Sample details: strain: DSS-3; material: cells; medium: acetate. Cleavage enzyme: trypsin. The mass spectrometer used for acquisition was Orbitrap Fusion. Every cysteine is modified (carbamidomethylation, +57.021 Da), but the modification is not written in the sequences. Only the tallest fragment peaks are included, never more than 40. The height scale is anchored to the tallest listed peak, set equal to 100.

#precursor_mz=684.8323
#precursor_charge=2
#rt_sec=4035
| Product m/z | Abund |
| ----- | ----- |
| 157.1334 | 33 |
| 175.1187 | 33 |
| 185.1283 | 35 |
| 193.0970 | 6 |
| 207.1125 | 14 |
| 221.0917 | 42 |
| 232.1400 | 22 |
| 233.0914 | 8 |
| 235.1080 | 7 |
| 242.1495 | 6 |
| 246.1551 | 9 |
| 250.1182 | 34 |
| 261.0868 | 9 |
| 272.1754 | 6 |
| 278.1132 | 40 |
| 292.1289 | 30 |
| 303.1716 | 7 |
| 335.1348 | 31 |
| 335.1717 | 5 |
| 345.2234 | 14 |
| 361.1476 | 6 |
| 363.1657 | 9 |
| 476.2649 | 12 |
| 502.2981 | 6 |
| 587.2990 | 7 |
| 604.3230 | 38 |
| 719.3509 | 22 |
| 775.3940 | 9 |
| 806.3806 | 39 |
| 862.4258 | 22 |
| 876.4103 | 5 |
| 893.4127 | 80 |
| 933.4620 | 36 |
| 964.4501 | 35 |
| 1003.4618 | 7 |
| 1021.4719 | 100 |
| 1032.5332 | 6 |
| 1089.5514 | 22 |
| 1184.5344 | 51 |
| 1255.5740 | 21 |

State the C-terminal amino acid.
Arginine (R)

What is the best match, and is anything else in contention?
IAYGASSDQMLGR
Certainty: near certain

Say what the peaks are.
175.1187 (y1 +R) | 232.1400 (y2 +G) | 345.2234 (y3 +L) | 476.2649 (y4 +M) | 604.3230 (y5 +Q) | 719.3509 (y6 +D) | 806.3806 (y7 +S) | 964.4501 (y9 +AS) | 1021.4719 (y10 +G) | 1184.5344 (y11 +Y) | 1255.5740 (y12 +A) | 185.1283 (b2 +IA) | 587.2990 (y5-NH3) | 1003.4618 (y10-H2O) | 157.1334 (a2) | 193.0970 (int. YG-CO) | 207.1125 (int. AY-CO) | 221.0917 (int. YG) | 235.1080 (int. AY) | 292.1289 (int. AYG) | 363.1657 (int. AYGA)
Further peaks fit a co-eluting peptide: NYGVASGSELVDR/2 at m/z 683.83, with 278.1132 (b2) | 335.1348 (b3) | 502.2981 (y4) | 775.3940 (y7) | 862.4258 (y8) | 933.4620 (y9) | 1032.5332 (y10) | 1089.5514 (y11)